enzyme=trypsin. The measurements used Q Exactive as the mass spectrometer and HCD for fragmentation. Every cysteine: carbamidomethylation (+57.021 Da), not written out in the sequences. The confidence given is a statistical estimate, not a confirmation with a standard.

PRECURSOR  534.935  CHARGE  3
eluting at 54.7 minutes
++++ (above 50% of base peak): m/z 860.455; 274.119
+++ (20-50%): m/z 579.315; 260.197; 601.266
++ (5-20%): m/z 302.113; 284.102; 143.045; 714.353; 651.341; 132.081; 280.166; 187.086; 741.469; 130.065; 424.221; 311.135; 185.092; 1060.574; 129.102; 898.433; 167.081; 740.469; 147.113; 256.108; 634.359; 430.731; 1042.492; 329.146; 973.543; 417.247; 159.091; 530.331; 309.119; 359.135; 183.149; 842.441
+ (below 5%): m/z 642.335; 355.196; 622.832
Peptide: DWGSPSIPEKMDLK
Estimated probability: 99%
Chemical formula: C71H111N17O23S
Calculated mass: 1601.7759 Da
Share of listed intensity explained: 72%
Bonds covered: 9 of 13
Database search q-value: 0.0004
Observed mass: 1601.783 Da
Ions assigned:
147.11 → y1
260.20 → y2
634.36 → y5
860.46 → y7
430.73 → y7^2
973.54 → y8
1060.57 → y9
579.32 → y10^2
622.83 → y11^2
651.34 → y12^2
302.11 → b2
359.14 → b3
129.10 → y1-H2O
842.44 → y7-H2O
642.34 → y12-H2O^2
284.10 → b2-H2O
274.12 → a2
167.08 → internal SP-H2O
185.09 → internal SP
329.15 → internal GSPS
355.20 → internal PEK
601.27 → internal PEKMD
714.35 → internal PEKMDL
159.09 → imm W